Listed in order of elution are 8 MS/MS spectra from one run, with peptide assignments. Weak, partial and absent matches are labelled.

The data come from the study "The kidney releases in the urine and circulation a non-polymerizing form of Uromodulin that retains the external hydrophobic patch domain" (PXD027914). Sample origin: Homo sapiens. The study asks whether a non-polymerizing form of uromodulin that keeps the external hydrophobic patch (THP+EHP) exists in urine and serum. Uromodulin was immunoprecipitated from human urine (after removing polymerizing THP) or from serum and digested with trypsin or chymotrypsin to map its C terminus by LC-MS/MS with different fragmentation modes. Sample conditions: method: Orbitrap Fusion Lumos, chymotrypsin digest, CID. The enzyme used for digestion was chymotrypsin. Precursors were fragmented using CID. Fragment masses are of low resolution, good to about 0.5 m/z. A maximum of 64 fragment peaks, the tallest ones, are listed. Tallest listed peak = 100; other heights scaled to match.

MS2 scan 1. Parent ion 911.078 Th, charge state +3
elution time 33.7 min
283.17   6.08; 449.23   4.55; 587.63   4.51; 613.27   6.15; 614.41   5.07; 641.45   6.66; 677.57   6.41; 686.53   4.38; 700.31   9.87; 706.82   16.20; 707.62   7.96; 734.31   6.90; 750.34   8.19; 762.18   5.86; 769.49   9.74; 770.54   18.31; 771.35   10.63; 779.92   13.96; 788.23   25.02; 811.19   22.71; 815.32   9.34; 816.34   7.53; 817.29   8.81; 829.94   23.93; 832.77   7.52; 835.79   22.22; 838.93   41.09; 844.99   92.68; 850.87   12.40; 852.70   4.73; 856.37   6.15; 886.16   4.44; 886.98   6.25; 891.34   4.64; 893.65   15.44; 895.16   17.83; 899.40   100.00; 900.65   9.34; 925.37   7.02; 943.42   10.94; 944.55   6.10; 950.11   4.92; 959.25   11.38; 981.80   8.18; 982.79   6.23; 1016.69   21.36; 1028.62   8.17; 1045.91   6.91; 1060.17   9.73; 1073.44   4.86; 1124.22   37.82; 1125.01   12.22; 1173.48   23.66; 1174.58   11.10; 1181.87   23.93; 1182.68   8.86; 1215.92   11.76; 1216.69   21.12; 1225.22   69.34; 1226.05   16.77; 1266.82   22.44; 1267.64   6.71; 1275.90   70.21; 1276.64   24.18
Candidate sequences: {"KVDNALQSGN(+0.98)SQESVTEQDSKDSTY": "likely, 65%", "KVDNALQSGNSQ(+0.98)ESVTEQDSKDSTY": "unlikely, 20%", "KVDNALQ(+0.98)SGNSQESVTEQDSKDSTY": "unlikely, 5%"}
The fragments leave the site open.
Peak assignments (best match): {"y2": 283.17, "y6": 700.31, "y7": 815.32, "y8": 943.42, "y10": 1173.48, "y15++": 852.70, "y18++": 981.80, "y19++": 1045.91, "b6": 641.45, "b7": 769.49, "b8": 856.37, "b10": 1028.62, "b15++": 779.92, "b17++": 895.16, "b18++": 959.25, "b19++": 1016.69, "b20++": 1060.17, "b21++": 1124.22, "b22++": 1181.87, "b22+++": 788.23, "b23++": 1225.22, "b23+++": 817.29, "b24++": 1275.90, "b24+++": 850.87, "y8-H2O": 925.37, "b18-H2O++": 950.11, "b24-H2O++": 1266.82, "y8 iso1": 944.55, "y10 iso1": 1174.58}

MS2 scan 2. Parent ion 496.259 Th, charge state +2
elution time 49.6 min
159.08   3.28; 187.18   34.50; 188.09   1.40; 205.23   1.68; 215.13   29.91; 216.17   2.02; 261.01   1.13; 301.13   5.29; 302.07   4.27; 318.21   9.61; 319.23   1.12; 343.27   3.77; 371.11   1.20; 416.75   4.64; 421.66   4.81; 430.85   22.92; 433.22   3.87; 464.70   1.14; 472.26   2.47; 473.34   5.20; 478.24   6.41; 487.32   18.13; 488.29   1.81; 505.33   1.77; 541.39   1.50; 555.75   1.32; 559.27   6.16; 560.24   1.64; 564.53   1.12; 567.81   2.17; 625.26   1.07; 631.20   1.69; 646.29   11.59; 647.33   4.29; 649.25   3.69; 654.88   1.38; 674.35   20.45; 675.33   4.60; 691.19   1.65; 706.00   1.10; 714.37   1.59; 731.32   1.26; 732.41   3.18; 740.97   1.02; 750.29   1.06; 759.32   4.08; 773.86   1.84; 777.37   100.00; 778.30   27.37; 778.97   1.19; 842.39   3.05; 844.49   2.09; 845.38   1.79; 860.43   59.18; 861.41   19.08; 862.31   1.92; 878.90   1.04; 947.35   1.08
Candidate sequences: {"TIKESDWL": "confident, 99%"}
Modifications: none
Calculated monoisotopic mass: 990.5022 Da
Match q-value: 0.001
Peak assignments: {"y2": 318.21, "y3": 433.22, "y5": 649.25, "y6": 777.37, "b2": 215.13, "b3": 343.27, "b4": 472.26, "b5": 559.27, "b6": 674.35, "b7": 860.43, "b7++": 430.85, "y2-NH3": 301.13, "y6-H2O": 759.32, "b7-H2O": 842.39, "a2": 187.18, "a6": 646.29, "prec-H2O++": 487.32, "imm(W)": 159.08, "b5 iso1": 560.24, "b6 iso1": 675.33, "y6 iso1": 778.30, "b7 iso1": 861.41}

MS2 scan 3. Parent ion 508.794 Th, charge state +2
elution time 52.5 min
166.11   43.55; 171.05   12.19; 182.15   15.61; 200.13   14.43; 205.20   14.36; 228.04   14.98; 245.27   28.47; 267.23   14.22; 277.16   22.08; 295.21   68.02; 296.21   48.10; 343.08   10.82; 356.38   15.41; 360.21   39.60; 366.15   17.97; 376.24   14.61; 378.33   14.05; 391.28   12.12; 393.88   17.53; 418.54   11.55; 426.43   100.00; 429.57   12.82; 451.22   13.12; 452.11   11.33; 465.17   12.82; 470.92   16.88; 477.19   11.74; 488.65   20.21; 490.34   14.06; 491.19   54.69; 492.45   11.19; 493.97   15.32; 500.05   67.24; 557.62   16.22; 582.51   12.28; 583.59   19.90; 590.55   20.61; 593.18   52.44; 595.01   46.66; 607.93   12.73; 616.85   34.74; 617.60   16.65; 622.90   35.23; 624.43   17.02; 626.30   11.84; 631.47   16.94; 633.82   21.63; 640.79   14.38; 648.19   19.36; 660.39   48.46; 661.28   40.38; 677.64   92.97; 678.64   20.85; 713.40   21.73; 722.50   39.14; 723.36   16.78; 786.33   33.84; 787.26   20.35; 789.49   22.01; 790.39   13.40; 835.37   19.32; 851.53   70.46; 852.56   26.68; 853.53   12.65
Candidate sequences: {"NLKPVVAEF": "confident, 99%"}
Modifications: none
Calculated monoisotopic mass: 1015.5702 Da
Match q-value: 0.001
Peak assignments: {"y1": 166.11, "y2": 295.21, "y3": 366.15, "y4": 465.17, "y7": 789.49, "b2": 228.04, "b3": 356.38, "b7": 722.50, "b8": 851.53, "b8++": 426.43, "y2-H2O": 277.16, "a2": 200.13, "prec-H2O++": 500.05, "b7 iso1": 723.36, "y7 iso1": 790.39, "b8 iso1": 852.56}

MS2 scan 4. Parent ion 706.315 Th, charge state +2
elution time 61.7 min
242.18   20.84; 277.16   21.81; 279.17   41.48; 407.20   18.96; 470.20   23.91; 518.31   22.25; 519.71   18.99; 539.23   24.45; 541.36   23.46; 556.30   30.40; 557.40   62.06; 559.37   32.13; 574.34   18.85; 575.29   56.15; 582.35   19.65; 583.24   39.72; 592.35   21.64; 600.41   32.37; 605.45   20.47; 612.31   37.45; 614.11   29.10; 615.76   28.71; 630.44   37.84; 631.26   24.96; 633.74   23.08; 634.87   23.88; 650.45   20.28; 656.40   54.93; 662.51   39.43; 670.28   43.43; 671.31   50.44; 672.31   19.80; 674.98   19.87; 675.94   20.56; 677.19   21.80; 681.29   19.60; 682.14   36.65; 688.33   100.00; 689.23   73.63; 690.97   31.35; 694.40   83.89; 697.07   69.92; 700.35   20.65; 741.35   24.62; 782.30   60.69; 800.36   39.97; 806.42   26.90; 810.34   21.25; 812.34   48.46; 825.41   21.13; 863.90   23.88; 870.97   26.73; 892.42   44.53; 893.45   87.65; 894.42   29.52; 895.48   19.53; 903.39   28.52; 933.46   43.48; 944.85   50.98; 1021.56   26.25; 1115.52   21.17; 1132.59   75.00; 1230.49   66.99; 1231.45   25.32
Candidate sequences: {"TISGLQAEDEADY": "probable, 90%"}
Modifications: none
Calculated monoisotopic mass: 1410.6151 Da
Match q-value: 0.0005
Peak assignments: {"y5": 612.31, "y6": 741.35, "y7": 812.34, "b6": 600.41, "b7": 671.31, "b8": 800.36, "b11": 1115.52, "b12": 1230.49, "b6-H2O": 582.35, "prec-H2O++": 697.07, "b7 iso1": 672.31, "b12 iso1": 1231.45}

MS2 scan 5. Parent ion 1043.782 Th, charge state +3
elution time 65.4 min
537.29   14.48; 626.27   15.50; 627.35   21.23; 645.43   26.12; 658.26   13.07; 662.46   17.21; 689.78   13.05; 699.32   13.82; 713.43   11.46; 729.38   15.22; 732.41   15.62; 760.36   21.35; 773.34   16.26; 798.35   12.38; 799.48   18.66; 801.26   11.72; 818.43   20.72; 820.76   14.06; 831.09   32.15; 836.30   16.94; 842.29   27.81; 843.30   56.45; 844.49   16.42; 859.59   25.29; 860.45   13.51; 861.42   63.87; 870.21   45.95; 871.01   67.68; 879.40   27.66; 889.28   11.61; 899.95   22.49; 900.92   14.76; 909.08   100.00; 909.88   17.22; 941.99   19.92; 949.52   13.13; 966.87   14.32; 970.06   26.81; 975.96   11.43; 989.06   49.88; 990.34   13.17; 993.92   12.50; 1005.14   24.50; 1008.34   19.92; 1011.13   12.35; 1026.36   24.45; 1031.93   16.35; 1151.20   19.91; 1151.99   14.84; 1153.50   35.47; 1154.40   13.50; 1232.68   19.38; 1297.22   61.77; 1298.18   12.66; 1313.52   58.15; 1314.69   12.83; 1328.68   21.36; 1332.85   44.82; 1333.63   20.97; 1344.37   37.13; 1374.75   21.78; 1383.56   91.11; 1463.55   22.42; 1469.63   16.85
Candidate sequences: {"TC(+57.02)RPQETC(+57.02)KEQGGQGVC(+57.02)LPNYEATC(+57.02)W": "probable, 90%"}
Modifications: carbamidomethylation on C2, carbamidomethylation on C8, carbamidomethylation on C17 and carbamidomethylation on C25
Calculated monoisotopic mass: 3128.3209 Da
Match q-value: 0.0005
Peak assignments: {"y4": 537.29, "y9": 1153.50, "y10": 1313.52, "y12": 1469.63, "b14++": 831.09, "b15++": 859.59, "b16++": 909.08, "b17++": 989.06, "b20++": 1151.20, "b21++": 1232.68, "b22++": 1297.22, "b23++": 1332.85, "b24++": 1383.56, "b25++": 1463.55, "b5-NH3": 626.27, "b16-H2O++": 899.95, "y9 iso1": 1154.40, "y10 iso1": 1314.69}

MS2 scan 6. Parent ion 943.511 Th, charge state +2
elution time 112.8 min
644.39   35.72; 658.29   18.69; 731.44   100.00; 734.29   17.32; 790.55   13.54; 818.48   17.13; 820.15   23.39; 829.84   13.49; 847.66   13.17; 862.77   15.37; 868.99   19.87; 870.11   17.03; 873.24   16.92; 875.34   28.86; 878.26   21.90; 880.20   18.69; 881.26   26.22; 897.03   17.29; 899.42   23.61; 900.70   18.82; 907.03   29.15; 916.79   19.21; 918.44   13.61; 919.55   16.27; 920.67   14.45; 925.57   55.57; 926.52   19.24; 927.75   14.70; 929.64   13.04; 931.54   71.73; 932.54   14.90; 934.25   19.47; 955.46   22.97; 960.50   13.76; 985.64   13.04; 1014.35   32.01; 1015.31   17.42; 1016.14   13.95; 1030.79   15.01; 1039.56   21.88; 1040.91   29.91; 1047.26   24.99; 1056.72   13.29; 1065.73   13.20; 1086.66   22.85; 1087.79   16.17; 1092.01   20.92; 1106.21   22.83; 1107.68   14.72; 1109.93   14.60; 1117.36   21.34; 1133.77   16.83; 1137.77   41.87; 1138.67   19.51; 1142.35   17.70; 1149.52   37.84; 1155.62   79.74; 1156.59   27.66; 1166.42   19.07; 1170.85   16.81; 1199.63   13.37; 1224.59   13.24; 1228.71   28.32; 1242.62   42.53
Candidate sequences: {"TVVTQEPSLTVSPGGTVTL": "probable, 90%"}
Modifications: none
Calculated monoisotopic mass: 1885.0044 Da
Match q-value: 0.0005
Peak assignments: {"y7": 644.39, "y8": 731.44, "y10": 931.54, "y13": 1228.71, "b6": 658.29, "b9": 955.46, "b11": 1155.62, "b12": 1242.62, "b10-NH3": 1039.56, "y10 iso1": 932.54, "b11 iso1": 1156.59}

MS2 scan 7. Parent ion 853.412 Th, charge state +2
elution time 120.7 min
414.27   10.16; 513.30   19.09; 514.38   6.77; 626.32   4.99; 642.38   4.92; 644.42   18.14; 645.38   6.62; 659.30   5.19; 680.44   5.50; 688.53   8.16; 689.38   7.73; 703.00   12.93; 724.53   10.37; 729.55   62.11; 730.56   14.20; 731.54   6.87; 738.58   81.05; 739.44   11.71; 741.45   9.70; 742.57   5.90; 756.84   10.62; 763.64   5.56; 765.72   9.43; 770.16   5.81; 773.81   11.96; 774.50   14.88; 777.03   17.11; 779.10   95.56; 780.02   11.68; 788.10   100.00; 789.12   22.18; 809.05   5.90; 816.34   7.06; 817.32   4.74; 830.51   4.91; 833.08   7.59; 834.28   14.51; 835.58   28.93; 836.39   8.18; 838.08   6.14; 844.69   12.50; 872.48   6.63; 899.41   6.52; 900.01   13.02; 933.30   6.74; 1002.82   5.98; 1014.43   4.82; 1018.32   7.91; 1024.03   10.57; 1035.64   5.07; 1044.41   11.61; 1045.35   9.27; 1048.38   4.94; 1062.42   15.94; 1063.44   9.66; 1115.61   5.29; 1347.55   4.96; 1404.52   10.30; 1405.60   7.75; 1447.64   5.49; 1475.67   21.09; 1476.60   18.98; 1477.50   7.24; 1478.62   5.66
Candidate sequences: {"TVC(+57.02)DDGWDIKDVAVL": "probable, 90%"}
Modifications: carbamidomethylation on C3
Calculated monoisotopic mass: 1704.8029 Da
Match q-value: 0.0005
Peak assignments: {"y6": 644.42, "y8": 872.48, "y10": 1115.61, "b7": 834.28, "b9": 1062.42, "b12": 1404.52, "b12++": 703.00, "b13": 1475.67, "b13++": 738.58, "b14++": 788.10, "y6-H2O": 626.32, "b7-H2O": 816.34, "b9-H2O": 1044.41, "b13-H2O++": 729.55, "b14-H2O++": 779.10, "a13": 1447.64, "prec-H2O++": 844.69, "y6 iso1": 645.38, "b7-H2O iso1": 817.32, "b9-H2O iso1": 1045.35, "b9 iso1": 1063.44, "b12 iso1": 1405.60, "b13 iso1": 1476.60}

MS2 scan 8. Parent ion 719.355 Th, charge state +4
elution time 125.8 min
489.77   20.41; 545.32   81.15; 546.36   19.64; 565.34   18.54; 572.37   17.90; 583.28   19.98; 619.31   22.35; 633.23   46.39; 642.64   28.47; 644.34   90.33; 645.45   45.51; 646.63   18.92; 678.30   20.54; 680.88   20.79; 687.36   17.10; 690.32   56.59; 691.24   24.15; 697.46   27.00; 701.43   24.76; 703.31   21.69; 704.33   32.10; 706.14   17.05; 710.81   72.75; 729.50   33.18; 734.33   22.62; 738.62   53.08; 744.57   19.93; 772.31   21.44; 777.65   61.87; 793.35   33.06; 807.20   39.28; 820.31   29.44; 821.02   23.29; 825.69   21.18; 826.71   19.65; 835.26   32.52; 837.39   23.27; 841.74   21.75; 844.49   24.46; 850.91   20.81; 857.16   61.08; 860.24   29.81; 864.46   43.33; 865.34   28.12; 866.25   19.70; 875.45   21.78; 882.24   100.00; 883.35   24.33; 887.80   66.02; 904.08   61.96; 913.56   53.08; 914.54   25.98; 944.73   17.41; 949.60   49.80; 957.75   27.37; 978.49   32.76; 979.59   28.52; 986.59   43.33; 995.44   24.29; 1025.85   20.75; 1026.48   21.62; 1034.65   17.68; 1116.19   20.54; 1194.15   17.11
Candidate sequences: {"DVTDISDDRFPKPPEIANGYVEHLF": "confident, 99%"}
Modifications: none
Calculated monoisotopic mass: 2873.3872 Da
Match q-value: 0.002
Peak assignments: {"y4": 545.32, "y5": 644.34, "y7": 864.46, "y8": 978.49, "y8++": 489.77, "y23+++": 887.80, "b15++": 857.16, "b16++": 913.56, "b17+++": 633.23, "b19++": 1034.65, "b19+++": 690.32, "b20++": 1116.19, "b24+++": 904.08, "b21+++ or y20+++": 777.65, "y4 iso1": 546.36, "y5 iso1": 645.45, "y7 iso1": 865.34}